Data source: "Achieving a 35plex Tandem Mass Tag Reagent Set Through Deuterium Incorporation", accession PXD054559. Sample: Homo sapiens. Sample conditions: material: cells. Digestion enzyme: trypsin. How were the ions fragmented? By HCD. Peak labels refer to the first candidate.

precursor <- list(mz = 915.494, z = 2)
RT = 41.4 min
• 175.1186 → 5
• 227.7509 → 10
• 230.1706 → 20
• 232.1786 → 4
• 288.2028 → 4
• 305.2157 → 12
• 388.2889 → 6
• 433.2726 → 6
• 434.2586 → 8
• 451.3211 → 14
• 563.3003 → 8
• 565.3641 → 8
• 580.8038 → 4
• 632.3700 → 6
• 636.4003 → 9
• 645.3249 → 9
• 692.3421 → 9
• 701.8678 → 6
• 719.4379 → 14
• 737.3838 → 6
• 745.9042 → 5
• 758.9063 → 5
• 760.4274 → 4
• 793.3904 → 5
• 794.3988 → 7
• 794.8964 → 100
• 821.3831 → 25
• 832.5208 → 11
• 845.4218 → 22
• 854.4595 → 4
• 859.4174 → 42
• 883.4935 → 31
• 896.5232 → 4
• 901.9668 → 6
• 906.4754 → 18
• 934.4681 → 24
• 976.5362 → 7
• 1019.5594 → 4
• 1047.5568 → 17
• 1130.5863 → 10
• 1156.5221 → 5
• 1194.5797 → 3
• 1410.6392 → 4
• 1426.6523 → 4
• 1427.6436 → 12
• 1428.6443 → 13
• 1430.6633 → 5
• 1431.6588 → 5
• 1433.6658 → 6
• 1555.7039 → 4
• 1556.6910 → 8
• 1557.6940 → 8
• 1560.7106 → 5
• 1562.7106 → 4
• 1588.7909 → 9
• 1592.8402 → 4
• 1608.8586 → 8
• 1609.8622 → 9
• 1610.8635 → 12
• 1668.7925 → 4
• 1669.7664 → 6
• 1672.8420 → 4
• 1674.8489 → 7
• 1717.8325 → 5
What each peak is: 883.4935 precursor-CH4SO++; 821.3831 b4+; 934.4681 b5+; 906.4754 a5+; 1047.5568 b6+; 719.4379 y4-CH4SO+; 451.3211 y1+; 305.2157 intact tag; 832.5208 y5-CH4SO+; 1130.5863 b7-CH4SO+; 636.4003 y3+; 692.3421 b3+; 563.3003 b2+; 565.3641 y2+; 434.2586 b1+; 793.3904 a4+; 896.5232 y5+; 1019.5594 a6+; 1194.5797 b7+
Plausible peptides:
  (+304.21)-EEEEILM(+15.99)ANK(+304.21) (confident, 99%)
Chemical formula: C66[13C]14H134N14[15N]4O27S
Calculated mass: 1828.9738 Da
Protein match: Angiomotin (AMOT, Q4VCS5)
Species: Homo sapiens
Order not shown by the fragments: none